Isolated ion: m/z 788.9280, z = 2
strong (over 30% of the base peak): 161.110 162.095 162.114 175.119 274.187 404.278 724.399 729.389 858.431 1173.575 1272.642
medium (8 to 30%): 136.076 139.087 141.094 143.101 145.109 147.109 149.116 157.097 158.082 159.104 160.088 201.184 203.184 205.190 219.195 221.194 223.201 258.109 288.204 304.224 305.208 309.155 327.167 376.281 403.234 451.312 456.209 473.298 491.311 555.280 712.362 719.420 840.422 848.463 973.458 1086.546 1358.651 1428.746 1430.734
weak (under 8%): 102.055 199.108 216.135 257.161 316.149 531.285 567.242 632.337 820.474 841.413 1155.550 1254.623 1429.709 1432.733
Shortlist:
#1 (+304.21)-VSLDEPTQEVR, probability 0.99
Modified residues: an iTRAQ 8-plex tag on the N-terminus; Protein match: SAP domain-containing protein (PTTT1_LOCUS41277, A0A8J9TCB5); Protein positions: 343-353; Taxon: Phaeodactylum tricornutum; Residues the ladder does not order: none
What each peak is:
- Imm-E, 102.055
- y1, 175.119
- int PT, 199.108
- y2-NH3, 257.161
- int QE, 258.109
- y2, 274.187
- int PTQ-H2O, 309.155
- int SLD, 316.149
- int PTQ, 327.167
- a1, 376.281
- y3, 403.234
- b1, 404.278
- int EPTQ, 456.209
- b2-H2O, 473.298
- b2, 491.311
- y4, 531.285
- int PTQEV, 555.280
- y5, 632.337
- y6-NH3, 712.362
- b4, 719.420
- y6, 729.389
- a5, 820.474
- y7-H2O, 840.422
- y7-NH3, 841.413
- b5, 848.463
- y7, 858.431
- y8, 973.458
- y9, 1086.546
- y10-H2O, 1155.550
- y10, 1173.575

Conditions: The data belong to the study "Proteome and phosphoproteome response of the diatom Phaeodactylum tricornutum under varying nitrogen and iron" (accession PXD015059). The sample material stems from Phaeodactylum tricornutum. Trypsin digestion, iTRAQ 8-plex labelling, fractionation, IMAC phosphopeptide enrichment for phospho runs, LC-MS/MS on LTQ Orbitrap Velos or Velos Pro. Sample details: material: cells. enzyme=trypsin. MS used: LTQ Orbitrap Velos.